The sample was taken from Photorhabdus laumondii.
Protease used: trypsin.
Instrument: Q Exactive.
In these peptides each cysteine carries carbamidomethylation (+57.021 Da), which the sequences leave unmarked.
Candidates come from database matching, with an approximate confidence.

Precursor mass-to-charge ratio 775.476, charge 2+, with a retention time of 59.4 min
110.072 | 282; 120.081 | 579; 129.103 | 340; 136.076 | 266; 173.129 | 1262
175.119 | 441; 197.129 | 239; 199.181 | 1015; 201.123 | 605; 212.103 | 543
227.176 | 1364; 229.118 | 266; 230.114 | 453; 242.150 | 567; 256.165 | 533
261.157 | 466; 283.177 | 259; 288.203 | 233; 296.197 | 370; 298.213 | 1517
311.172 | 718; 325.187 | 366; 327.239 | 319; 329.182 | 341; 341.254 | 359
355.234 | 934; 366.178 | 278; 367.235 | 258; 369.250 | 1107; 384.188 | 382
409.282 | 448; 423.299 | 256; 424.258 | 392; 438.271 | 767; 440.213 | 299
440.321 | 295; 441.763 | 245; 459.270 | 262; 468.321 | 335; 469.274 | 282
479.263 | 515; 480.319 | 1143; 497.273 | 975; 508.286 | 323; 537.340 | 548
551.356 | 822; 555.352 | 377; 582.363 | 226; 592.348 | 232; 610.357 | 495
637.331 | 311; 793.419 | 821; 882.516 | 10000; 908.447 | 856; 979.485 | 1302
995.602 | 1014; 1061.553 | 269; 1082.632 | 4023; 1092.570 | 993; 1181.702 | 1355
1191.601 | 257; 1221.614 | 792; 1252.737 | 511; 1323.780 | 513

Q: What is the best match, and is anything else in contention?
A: LLAAVSIPVQVGGGIR [high, 99%]

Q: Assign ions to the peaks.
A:
173.129	internal SI-CO
175.119	y1
197.129	internal PV
199.181	a2
201.123	internal SI
227.176	b2
242.150	internal AAV
256.165	internal LAA
288.203	y2
298.213	b3
325.187	internal PVQ
329.182	internal AAVS
341.254	a4
355.234	internal LAAV
369.250	b4
424.258	internal PVQV
438.271	internal IPVQ
440.321	a5
441.763	y9²⁺
459.270	y5
468.321	b5
537.340	b6-H2O
555.352	b6
882.516	y9
995.602	y10
1082.632	y11
1181.702	y12
1252.737	y13
1323.780	y14

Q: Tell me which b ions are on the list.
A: b2, b3, b4, b5 and b6.